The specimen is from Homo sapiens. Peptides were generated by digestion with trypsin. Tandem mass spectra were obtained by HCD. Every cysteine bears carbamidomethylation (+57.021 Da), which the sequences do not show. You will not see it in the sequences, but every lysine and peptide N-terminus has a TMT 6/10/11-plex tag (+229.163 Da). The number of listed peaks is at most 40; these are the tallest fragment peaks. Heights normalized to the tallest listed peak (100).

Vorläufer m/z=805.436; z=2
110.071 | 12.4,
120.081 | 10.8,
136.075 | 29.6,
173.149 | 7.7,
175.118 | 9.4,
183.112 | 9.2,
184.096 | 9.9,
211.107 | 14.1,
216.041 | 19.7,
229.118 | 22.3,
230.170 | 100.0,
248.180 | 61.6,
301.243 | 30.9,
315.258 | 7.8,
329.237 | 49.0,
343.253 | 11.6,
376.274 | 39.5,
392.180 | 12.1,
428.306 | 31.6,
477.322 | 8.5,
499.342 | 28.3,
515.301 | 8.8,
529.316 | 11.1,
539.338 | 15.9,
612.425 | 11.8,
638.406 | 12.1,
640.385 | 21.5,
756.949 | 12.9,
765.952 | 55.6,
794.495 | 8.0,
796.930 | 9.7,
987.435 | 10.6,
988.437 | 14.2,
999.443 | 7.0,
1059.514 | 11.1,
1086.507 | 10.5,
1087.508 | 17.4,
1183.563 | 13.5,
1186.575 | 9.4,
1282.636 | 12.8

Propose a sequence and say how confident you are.
VVAIY(+79.97)DYTK
Estimated confidence: 98%

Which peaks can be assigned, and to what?
136.075 -> imm Y | 216.041 -> imm Y(ph) | 230.170 -> intact tag | 301.243 -> a(1) | 329.237 -> b(1) | 376.274 -> y(1) | 428.306 -> b(2) | 477.322 -> y(2) | 499.342 -> b(3) | 612.425 -> b(4) | 640.385 -> y(3)